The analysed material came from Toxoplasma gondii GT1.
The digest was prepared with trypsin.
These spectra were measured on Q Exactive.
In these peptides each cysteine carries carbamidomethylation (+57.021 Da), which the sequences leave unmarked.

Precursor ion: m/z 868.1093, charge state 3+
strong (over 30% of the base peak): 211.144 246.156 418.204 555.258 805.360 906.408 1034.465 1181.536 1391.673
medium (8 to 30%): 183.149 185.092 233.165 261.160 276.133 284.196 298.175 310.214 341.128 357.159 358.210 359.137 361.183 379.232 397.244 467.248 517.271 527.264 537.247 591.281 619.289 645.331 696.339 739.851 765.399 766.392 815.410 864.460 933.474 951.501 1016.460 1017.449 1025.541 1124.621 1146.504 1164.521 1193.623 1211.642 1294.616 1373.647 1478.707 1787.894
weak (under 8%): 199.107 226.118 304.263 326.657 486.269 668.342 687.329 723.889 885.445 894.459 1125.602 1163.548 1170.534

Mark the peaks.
[(246.156, "y2 +AR"), (361.183, "y3 +D"), (418.204, "y4 +G"), (517.271, "y5 +V"), (645.331, "y6 +Q"), (805.360, "y7 +C"), (906.408, "y8 +T"), (1034.465, "y9 +Q"), (1181.536, "y10 +F"), (1294.616, "y11 +L"), (1391.673, "y12 +P"), (696.339, "y12²⁺"), (1478.707, "y13 +S"), (739.851, "y13²⁺"), (1787.894, "y16 +PLV"), (894.459, "y16²⁺"), (261.160, "b2 +FL"), (358.210, "b3 +P"), (619.289, "b5 +TC"), (815.410, "b7 +PV"), (1025.541, "b9 +PL"), (1124.621, "b10 +V"), (1211.642, "b11 +S"), (1016.460, "y9-H2O"), (1017.449, "y9-NH3"), (1164.521, "y10-NH3"), (1373.647, "y12-H2O"), (687.329, "y12-H2O²⁺"), (885.445, "y16-H2O²⁺"), (1193.623, "b11-H2O"), (233.165, "a2"), (183.149, "internal LP-CO"), (185.092, "internal SP"), (199.107, "internal PT"), (211.144, "internal LP"), (276.133, "internal FQ"), (298.175, "internal SPL"), (310.214, "internal VPL"), (341.128, "internal PTC-H2O"), (357.159, "internal CPV"), (359.137, "internal PTC"), (397.244, "internal PLVS"), (486.269, "internal PLFQ"), (555.258, "internal PTCPV")]

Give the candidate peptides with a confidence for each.
FLPTCPVPLVSPLFQTCQVGDAR, very high

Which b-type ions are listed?
b2, b3, b5, b7, b9, b10 and b11.

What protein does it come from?
Uncharacterized protein (TGGT1_312420, S7USQ4), residues 127 to 149.

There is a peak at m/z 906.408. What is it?
The peak at m/z 906.408 is y8: the last 8 residues (TCQVGDAR), charge 1+.

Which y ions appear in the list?
y2, y3, y4, y5, y6, y7, y8, y9, y10, y11, y12, y13 and y16.